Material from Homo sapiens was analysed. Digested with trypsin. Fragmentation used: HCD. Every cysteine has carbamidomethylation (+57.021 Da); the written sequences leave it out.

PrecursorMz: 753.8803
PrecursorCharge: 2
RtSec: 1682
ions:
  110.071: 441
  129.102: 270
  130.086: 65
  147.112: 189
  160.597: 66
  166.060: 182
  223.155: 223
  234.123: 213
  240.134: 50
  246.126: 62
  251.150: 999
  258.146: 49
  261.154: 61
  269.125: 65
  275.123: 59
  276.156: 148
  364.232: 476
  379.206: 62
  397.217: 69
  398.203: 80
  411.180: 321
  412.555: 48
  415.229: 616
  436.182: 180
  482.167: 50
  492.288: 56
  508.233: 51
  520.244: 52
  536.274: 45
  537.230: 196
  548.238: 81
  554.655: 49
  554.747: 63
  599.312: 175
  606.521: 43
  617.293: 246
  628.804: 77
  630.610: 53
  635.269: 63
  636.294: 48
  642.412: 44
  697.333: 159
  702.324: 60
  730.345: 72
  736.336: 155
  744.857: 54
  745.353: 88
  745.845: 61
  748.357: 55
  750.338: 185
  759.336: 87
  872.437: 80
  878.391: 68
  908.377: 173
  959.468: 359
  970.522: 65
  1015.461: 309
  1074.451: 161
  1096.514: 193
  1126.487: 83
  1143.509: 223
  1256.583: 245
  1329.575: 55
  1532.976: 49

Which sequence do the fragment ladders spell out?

Precursor m/z 753.8803 at 2+ works out to 1505.746 Da neutral mass.

The y ions, taken from the C-terminus, build up from water plus a proton (19.018):
y1 147.112: +128.094 = K
y2 276.156: +129.044 = E
y3 436.182: +160.026 = C(+57.02)
y4 537.230: +101.048 = T
y5 636.294: +99.064 = V
y6 750.338: +114.044 = N
y7 878.391: +128.053 = Q
y8 1015.461: +137.070 = H
y9 1143.509: +128.048 = Q
y10 1256.583: +113.074 = L/I
Last y ion to MH+: 250.17 = an open gap

b series, N-terminal residue first, counted from a proton (1.007):
b2 251.150: +250.143 = a gap that could be H + L/I
b3 364.232: +113.082 = L/I
b4 492.288: +128.056 = Q
b 970.522: +478.234 = an open gap

So far the sequence reads (250.143 Da)LQHQNVTCEK, with masses in place of the unread parts. Leu and Ile weigh the same, so both are written L.

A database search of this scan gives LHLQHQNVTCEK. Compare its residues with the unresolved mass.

250.143 Da is LH, whose residues add up to 250.143.
Peptide mass: 1505.741 Da (calculated).

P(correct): 99%
Matched peaks: {"immonium H": 110.071, "y1-H2O+": 129.102, "y1-NH3+": 130.086, "y1+": 147.112, "a2+": 223.155, "b2+": 251.150, "y2-H2O+": 258.146, "y2+": 276.156, "b3+": 364.232, "b6++": 379.206, "y3+": 436.182, "b4+": 492.288, "y8++": 508.233, "b9++": 536.274, "y4+": 537.230, "y10++": 628.804, "y5+": 636.294, "y11++": 697.333, "precursor-H2O++": 744.857, "precursor-NH3++": 745.353, "y6+": 750.338, "y7+": 878.391, "b8+": 970.522, "y8+": 1015.461, "y9-NH3+": 1126.487, "y9+": 1143.509, "y10+": 1256.583}